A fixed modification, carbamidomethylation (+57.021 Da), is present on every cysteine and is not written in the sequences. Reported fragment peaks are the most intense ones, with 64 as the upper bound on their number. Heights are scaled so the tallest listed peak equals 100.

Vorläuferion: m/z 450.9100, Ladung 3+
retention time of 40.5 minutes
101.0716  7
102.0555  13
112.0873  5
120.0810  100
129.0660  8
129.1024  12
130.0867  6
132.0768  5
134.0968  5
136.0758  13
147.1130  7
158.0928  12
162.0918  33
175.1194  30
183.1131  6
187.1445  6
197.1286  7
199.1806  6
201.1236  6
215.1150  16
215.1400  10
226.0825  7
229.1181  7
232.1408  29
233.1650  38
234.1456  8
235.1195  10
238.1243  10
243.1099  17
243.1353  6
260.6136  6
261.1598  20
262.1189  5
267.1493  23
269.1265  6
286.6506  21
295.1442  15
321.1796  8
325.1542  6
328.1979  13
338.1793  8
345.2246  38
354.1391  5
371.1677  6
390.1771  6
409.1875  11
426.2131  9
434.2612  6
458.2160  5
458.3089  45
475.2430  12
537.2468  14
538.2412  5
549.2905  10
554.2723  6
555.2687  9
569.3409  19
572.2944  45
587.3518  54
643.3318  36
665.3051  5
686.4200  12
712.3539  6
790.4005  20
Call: FFNQQVEILGR (confidence 99%)
Modifications: none; Formula: C62H95N17O17; Calculated mass: 1349.7092 Da; Mass error: -0.7 ppm; Intensity explained: 55%; Protein match: Zona pellucida-binding protein 1 (ZPBP, Q9BS86); Protein positions: 269-279
Assignments: imm. Q 101.0716, imm. E 102.0555, imm. R-17 112.0873, imm. F 120.0810, y1-17 158.0928, y1 175.1194, int VE-28 201.1236, y2-17 215.1150, int EI-28 215.1400, int VE 229.1181, y2 232.1408, int NQ 243.1099, int EI 243.1353, int FN 262.1189, a2 267.1493, b2 295.1442, y3-17 328.1979, y3 345.2246, int NQQ 371.1677, int FNQ 390.1771, b3 409.1875, y4 458.3089, b4 537.2468, y5-18 569.3409, y5 587.3518, b5 665.3051, y6 686.4200

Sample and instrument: The sample was prepared from Homo sapiens. Sample details: material: ejaculated spermatozoa. Enzyme: trypsin. The method of fragmentation was HCD.